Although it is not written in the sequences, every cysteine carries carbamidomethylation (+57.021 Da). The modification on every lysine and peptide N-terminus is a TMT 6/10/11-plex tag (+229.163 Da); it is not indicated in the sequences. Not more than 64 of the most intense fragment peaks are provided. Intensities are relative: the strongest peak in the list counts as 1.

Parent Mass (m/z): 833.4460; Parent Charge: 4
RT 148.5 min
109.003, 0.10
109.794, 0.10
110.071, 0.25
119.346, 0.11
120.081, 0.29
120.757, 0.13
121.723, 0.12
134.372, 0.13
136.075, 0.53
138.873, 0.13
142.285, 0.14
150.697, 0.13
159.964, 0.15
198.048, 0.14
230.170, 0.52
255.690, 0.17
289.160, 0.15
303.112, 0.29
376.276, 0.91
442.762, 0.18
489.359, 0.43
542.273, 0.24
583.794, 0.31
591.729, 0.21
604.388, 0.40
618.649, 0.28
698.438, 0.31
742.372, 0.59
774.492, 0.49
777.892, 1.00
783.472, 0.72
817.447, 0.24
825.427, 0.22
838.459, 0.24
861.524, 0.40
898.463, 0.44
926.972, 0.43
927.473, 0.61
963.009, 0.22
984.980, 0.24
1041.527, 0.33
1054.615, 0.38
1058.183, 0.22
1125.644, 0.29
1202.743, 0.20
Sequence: SISHYHETLGEALQGVELEFSGLDIK
How sure: 90%
Molecular formula: C144[13C]8H238N34[15N]2O47
Marked peaks:
109.003, 0.10 <?>
109.794, 0.10 <?>
110.071, 0.25 <immonium H>
119.346, 0.11 <?>
120.081, 0.29 <immonium F>
120.757, 0.13 <?>
121.723, 0.12 <?>
134.372, 0.13 <?>
136.075, 0.53 <immonium Y>
138.873, 0.13 <?>
142.285, 0.14 <?>
150.697, 0.13 <?>
159.964, 0.15 <?>
198.048, 0.14 <?>
230.170, 0.52 <intact tag>
255.690, 0.17 <?>
289.160, 0.15 <?>
303.112, 0.29 <?>
376.276, 0.91 <y1>
442.762, 0.18 <?>
489.359, 0.43 <y2>
542.273, 0.24 <b7++>
583.794, 0.31 <b8-H2O++>
591.729, 0.21 <?>
604.388, 0.40 <y3>
618.649, 0.28 <?>
698.438, 0.31 <?>
742.372, 0.59 <b11++>
774.492, 0.49 <y5>
777.892, 1.00 <b12++>
783.472, 0.72 <?>
817.447, 0.24 <b5>
825.427, 0.22 <b13-H2O++>
838.459, 0.24 <?>
861.524, 0.40 <y6>
898.463, 0.44 <b14++>
926.972, 0.43 <b15++>
927.473, 0.61 <b15++ isotope>
963.009, 0.22 <?>
984.980, 0.24 <?>
1041.527, 0.33 <?>
1054.615, 0.38 <?>
1058.183, 0.22 <?>
1125.644, 0.29 <?>
1202.743, 0.20 <?>

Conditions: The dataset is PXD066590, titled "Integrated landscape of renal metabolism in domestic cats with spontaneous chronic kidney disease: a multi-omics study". In terms of species, the sample is from Felis catus. Sample details: material: kidney medulla. Protease for the digest: trypsin. The instrument was Orbitrap Fusion Lumos.